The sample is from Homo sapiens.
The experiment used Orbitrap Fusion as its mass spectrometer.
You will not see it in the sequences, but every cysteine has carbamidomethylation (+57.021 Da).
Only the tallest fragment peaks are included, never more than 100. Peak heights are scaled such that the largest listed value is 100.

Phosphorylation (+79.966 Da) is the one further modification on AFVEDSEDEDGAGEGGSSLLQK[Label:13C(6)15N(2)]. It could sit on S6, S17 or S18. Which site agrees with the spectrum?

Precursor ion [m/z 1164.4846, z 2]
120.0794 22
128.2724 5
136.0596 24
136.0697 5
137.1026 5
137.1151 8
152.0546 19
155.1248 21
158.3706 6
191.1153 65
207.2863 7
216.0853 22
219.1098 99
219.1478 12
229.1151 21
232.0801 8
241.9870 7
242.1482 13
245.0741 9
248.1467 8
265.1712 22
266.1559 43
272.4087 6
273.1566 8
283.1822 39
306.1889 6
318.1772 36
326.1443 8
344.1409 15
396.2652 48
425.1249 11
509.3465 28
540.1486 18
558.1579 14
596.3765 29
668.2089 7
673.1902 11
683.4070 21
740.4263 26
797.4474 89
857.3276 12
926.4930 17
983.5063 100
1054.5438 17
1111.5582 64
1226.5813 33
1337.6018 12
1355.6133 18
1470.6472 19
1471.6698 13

The answer is S6, corresponding to AFVEDS[Phospho]EDEDGAGEGGSSLLQK[Label:13C(6)15N(2)]. A fit to y8 at 797.4474, y10 at 983.5063 and y12 at 1111.5582 is obtained with S6 and not with S17. With the modification on S6 there is a fit to y8 at 797.4474, y10 at 983.5063 and y12 at 1111.5582; with it on S18 there is not.

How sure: confident
Peak assignments:
- immonium F, 120.0794
- y1-H2O, 137.1151
- y1, 155.1248
- a2, 191.1153
- b2, 219.1098
- int(VE), 229.1151
- int(LQ), 242.1482
- int(ED), 245.0741
- y2-H2O, 265.1712
- y2-NH3, 266.1559
- y2, 283.1822
- b3, 318.1772
- int(VED), 344.1409
- y3, 396.2652
- y4, 509.3465
- y5, 596.3765
- y6, 683.4070
- y7, 740.4263
- y8, 797.4474
- y9, 926.4930
- y10, 983.5063
- y11, 1054.5438
- y12, 1111.5582
- y13, 1226.5813
- y14-H2O, 1337.6018
- y14, 1355.6133
- y15, 1470.6472
- y15 isotope, 1471.6698